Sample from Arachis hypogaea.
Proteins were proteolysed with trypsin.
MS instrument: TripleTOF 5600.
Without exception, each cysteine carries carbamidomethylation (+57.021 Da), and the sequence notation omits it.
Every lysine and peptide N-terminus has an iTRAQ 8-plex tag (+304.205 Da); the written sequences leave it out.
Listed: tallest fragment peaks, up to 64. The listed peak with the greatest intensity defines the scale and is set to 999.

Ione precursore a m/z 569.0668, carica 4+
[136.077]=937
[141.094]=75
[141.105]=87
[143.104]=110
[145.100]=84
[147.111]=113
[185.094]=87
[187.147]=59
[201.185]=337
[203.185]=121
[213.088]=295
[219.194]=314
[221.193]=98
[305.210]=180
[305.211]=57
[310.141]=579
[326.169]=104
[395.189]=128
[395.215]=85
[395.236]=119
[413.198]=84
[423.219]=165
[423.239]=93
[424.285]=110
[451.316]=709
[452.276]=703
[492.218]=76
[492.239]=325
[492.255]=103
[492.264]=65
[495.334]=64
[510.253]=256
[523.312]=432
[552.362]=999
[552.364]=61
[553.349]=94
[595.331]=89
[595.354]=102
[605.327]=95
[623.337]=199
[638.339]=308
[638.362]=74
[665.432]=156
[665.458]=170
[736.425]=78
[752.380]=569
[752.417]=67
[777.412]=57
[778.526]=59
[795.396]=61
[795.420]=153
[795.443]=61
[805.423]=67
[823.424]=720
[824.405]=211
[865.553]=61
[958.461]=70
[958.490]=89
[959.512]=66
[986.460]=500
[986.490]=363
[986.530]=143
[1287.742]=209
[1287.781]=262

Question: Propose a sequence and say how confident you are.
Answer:
1. FAN[Deamidated]GGAYPPDLSLITK [99%]

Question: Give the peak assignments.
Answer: y1 = 451.32, y2 = 552.36, y3 = 665.46, y4 = 778.53, y5 = 865.55, y9 = 1287.78, b1 = 452.28, b2 = 523.31, b3 = 638.34, b5 = 752.38, b6 = 823.42, b7 = 986.49, b6-H2O = 805.42, a1 = 424.29, a6 = 795.42, a7 = 958.49, int. PDL = 326.17, int. PDLS = 413.20, int. PPDL = 423.22, int. PPDLS = 510.25, int. PPDLSL = 623.34, Y immonium = 136.08, intact tag = 305.21

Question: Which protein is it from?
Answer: Cytochrome c domain-containing protein (Ahy_A01g004046, A0A445EV57), residues 169 to 184; the same sequence is also encoded elsewhere (other genes: 2).

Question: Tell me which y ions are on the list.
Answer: y1, y2, y3, y4, y5 and y9.